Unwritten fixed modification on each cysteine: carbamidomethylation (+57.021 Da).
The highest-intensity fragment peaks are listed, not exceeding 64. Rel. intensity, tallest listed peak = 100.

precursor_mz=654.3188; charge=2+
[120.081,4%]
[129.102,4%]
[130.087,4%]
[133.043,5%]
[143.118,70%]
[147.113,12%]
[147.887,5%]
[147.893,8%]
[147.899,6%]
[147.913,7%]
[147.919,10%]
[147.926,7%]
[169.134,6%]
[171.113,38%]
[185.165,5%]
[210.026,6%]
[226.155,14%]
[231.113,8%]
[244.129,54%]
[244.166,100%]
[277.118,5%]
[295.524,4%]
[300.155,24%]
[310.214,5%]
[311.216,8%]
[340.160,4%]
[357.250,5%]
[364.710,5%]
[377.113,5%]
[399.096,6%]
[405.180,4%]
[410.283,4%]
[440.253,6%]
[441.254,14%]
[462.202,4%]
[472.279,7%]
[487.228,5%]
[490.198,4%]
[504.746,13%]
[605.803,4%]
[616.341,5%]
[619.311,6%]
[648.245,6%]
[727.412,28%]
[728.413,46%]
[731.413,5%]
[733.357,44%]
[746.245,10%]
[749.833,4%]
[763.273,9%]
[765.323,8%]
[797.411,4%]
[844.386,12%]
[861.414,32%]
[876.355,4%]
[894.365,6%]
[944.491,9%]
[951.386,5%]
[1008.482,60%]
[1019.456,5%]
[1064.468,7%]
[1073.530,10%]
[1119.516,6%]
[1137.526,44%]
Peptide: AVEFQNM[Oxidation]DIPK (confidence 99%)
Mods: oxidation on M7
Molecular formula: C57H90N14O19S
Calculated monoisotopic mass: 1306.6227 Da
Mass error: +0.2 ppm
Explained intensity: 61%
Bonds covered: 9 of 10
Source protein: DNA-directed RNA polymerase subunit beta' (rpoC, Q3ZX00)
Residues: 630-640
Neutral mass: 1306.623 Da
Ion assignments: 147.113 [y1], 244.166 [y2], 357.250 [y3], 472.279 [y4], 619.311 [y5], 733.357 [y6], 861.414 [y7], 1008.482 [y8], 504.746 [y8++], 1137.526 [y9], 171.113 [b2], 300.155 [b3], 951.386 [b8], 1064.468 [b9], 129.102 [y1-H2O], 130.087 [y1-NH3], 226.155 [y2-H2O], 797.411 [y7-CH4SO], 844.386 [y7-NH3], 1073.530 [y9-CH4SO], 1119.516 [y9-H2O], 143.118 [a2], 277.118 [internal EF], 377.113 [internal NM[Oxidation]D], 405.180 [internal EFQ], 490.198 [internal NM[Oxidation]DI], 120.081 [immonium F]

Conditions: The specimen is from Dehalococcoides mccartyi CBDB1. The study examines how the proteome and the lysine acetylome of the organohalide-respiring bacterium Dehalococcoides mccartyi strain CBDB1 change across growth phases when it grows on 1,2,3-trichlorobenzene. Triplicate cultures were harvested in exponential and stationary phase. A second experiment also covered the inoculum and a control culture without electron acceptor, alongside transcript quantification of reductive dehalogenase genes. Recorded for this sample: strain: CBDB1; material: cells; medium: carbonate-buffered synthetic medium with acetate, hydrogen and 1,2,3-trichlorobenzene. Digestion protease: trypsin.